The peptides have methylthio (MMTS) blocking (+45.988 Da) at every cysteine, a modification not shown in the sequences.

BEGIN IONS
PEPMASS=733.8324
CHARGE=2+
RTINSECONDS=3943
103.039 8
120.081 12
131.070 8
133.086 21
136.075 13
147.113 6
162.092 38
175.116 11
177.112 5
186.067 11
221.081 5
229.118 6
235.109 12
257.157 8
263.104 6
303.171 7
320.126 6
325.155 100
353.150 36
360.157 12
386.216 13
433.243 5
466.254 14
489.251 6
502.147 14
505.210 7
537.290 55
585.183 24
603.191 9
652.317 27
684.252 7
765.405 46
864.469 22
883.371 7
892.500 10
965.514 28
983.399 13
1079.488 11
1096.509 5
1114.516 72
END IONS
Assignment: [Delta:H(2)C(2)]-YYCTVIDAPGHR
Confidence: 80%
Marked peaks: 136.075 (imm Y), 162.092 (a1), 229.118 (ID internal), 325.155 (a2), 353.150 (b2), 466.254 (y4), 502.147 (b3), 537.290 (y5), 585.183 (b4-18), 603.191 (b4), 652.317 (y6), 684.252 (b5-18), 765.405 (y7), 864.469 (y8), 965.514 (y9), 983.399 (b8-18), 1096.509 (y10-18), 1114.516 (y10)

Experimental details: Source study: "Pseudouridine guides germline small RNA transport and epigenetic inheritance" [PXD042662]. Sample species: Arabidopsis thaliana. Sample conditions: extract: anti-GFP immunoprecipitation. The protease here was trypsin. The experiment used Orbitrap Exploris 480 as its mass spectrometer.